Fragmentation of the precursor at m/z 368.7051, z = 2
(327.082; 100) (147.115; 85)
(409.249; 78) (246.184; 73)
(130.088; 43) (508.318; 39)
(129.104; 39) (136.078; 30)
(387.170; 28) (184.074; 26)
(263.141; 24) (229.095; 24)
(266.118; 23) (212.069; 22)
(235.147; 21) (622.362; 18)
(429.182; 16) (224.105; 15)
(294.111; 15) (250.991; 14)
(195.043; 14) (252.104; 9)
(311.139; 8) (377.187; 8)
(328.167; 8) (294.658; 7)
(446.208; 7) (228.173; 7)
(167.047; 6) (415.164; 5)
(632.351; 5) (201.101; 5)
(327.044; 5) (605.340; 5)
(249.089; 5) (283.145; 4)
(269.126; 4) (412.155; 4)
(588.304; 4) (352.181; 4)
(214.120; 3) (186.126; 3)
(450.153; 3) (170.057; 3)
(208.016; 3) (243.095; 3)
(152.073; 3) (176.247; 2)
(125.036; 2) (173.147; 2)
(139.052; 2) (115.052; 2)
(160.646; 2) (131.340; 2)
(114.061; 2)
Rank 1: NNVYVK (prob. 0.99)
Modifications: none | Theoretical neutral mass: 735.3915 Da | Protein: Integrin beta-8 (ITGB8, P26012) | Position in protein: 311-316 | Organism: Homo sapiens | Precursor neutral mass: 735.396 Da | Order not shown by the fragments: none
What each peak is: 129.104 [y1-H2O] | 130.088 [y1-NH3] | 136.078 [immonium Y] | 147.115 [y1] | 186.126 [int(NV-CO)] | 201.101 [a2] | 212.069 [b2-NH3] | 214.120 [int(NV)] | 228.173 [y2-H2O] | 229.095 [b2] | 235.147 [int(VY-CO)] | 246.184 [y2] | 263.141 [int(VY)] | 311.139 [b3-NH3] | 328.167 [b3] | 377.187 [int(NVY)] | 409.249 [y3] | 508.318 [y4] | 605.340 [y5-NH3] | 622.362 [y5]

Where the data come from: The sample is from Homo sapiens. Protein digestion was performed with trypsin. Frag. method: HCD.